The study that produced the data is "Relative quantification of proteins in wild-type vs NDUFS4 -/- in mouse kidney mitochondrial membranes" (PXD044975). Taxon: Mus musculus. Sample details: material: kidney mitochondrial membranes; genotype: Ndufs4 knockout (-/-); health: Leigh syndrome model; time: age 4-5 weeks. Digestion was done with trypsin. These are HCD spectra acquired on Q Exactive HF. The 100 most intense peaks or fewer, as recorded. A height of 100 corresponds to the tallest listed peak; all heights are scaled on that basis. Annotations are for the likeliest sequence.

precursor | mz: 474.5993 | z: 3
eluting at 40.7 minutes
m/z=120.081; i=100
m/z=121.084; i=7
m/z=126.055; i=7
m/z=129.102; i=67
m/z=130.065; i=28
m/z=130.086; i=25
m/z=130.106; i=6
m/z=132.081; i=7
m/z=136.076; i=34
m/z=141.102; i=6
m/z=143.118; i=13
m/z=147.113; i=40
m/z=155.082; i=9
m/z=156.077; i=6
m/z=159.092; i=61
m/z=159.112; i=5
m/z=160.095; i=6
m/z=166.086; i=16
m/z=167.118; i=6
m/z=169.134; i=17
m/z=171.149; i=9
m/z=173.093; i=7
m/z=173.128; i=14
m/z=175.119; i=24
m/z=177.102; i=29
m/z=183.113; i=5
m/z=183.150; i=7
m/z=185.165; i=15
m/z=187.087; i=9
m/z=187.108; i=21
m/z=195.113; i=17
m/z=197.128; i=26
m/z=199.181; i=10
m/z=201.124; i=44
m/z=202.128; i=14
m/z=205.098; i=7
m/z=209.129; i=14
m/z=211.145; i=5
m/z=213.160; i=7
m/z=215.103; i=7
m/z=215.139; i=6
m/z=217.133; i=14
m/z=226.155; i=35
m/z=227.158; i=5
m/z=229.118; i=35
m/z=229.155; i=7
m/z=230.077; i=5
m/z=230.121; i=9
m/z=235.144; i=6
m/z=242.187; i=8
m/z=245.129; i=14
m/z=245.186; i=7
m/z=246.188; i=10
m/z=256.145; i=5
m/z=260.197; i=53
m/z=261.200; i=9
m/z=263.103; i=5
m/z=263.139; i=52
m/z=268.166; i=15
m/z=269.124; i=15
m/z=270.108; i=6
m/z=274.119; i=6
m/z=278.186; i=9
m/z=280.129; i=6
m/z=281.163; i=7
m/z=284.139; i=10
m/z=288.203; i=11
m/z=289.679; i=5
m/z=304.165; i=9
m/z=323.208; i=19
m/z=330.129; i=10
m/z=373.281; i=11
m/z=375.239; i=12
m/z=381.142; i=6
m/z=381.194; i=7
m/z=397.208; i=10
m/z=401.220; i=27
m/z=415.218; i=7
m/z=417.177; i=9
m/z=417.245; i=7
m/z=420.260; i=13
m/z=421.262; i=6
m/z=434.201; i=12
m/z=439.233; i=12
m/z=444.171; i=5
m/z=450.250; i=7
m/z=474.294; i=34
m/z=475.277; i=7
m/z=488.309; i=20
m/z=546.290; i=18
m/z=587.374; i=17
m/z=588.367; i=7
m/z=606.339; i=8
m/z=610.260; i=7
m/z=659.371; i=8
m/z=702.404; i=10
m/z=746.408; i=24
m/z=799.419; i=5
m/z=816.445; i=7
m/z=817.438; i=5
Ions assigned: y1-H2O at 129.102 | y1-NH3 at 130.086 | y1-H2O isotope at 130.106 | y1 at 147.113 | imm W at 159.092 | imm W isotope at 160.095 | b2-NH3 at 209.129 | b2 at 226.155 | b2 isotope at 227.158 | y2-H2O at 242.187 | y2 at 260.197 | y2 isotope at 261.200 | b3 at 323.208 | DVD internal at 330.129 | y3 at 373.281 | PPW internal at 381.194 | b4 at 420.260 | b4 isotope at 421.262 | NDVD internal at 444.171 | y4 at 488.309 | y5 at 587.374 | b5 at 606.339 | PPWND internal at 610.260 | y6 at 702.404 | y7-NH3 at 799.419 | y7 at 816.445
ID: KPPPWNDVDILK (99%)
Modified residues: none
Calculated monoisotopic mass: 1420.7715 Da
Error: +3.2 ppm
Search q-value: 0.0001
From protein: NADH dehydrogenase [ubiquinone] iron-sulfur protein 2, mitochondrial (Ndufs2, Q91WD5)
Position in protein: 62-73
Specificity: one end was not made by the enzyme